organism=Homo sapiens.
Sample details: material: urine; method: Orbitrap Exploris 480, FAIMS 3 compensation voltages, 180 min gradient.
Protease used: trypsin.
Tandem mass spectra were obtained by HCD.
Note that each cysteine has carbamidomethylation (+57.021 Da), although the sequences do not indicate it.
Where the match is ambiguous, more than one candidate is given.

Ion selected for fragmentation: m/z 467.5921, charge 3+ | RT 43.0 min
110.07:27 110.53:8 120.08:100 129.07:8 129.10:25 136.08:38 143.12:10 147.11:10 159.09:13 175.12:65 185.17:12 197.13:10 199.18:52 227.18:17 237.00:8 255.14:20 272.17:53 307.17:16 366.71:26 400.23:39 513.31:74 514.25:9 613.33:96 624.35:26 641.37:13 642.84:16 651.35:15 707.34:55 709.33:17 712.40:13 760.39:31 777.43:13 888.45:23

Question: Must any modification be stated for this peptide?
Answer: No.

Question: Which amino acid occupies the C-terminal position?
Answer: Residue: arginine (R).

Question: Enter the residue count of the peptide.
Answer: It contains 11 residues.

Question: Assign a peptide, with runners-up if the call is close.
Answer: VLREDFQIQPR, probability 0.99

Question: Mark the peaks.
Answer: 175.12 y1 | 272.17 y2 | 400.23 y3 | 513.31 y4 | 641.37 y5 | 651.35 y10^2 | 613.33 b5 | 307.17 b5^2 | 760.39 b6 | 888.45 b7 | 255.14 y2-NH3 | 624.35 y5-NH3 | 642.84 y10-NH3^2 | 185.17 a2 | 120.08 Imm-F

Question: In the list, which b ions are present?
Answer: b5, b6 and b7.